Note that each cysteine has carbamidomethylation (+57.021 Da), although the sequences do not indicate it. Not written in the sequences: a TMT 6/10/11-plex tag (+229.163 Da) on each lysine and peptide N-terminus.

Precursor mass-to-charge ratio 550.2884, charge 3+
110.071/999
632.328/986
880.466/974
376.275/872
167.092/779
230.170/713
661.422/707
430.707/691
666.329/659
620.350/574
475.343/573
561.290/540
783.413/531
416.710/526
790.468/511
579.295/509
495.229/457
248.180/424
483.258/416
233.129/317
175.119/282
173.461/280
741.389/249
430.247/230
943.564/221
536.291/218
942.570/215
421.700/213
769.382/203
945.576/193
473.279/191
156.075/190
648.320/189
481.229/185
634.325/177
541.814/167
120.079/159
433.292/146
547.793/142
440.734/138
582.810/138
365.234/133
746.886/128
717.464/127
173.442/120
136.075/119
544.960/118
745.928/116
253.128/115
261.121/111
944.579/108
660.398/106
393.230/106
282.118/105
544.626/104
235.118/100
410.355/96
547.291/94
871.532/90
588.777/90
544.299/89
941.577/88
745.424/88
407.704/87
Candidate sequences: {"EAMAHPYFAQVR": "secure"}
Modifications: only the fixed ones
Formula: C72[13C]4H114N19[15N]O19S
Calculated mass: 1647.8394 Da
Explained intensity: 36%
Cleavages seen: 8 of 11
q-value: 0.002
Neutral mass: 1647.843 Da
Residues whose order the peaks leave open: E1-A2, A9-V11
Fragment assignments: 175.119 y1 +R; 473.279 y4 +AQV; 620.350 y5 +F; 783.413 y6 +Y; 880.466 y7 +P; 440.734 y7^2+; 430.247 b2 +EA; 561.290 b3 +M; 632.328 b4 +A; 769.382 b5 +H; 588.777 b8^2+ +PYF; 741.389 a5; 110.071 immonium H; 120.079 immonium F; 136.075 immonium Y; 230.170 whole tag

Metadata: Source organism: Arabidopsis thaliana. Recorded for this sample: material: seedling. Cleavage enzyme: trypsin. Measured on Q Exactive (HCD).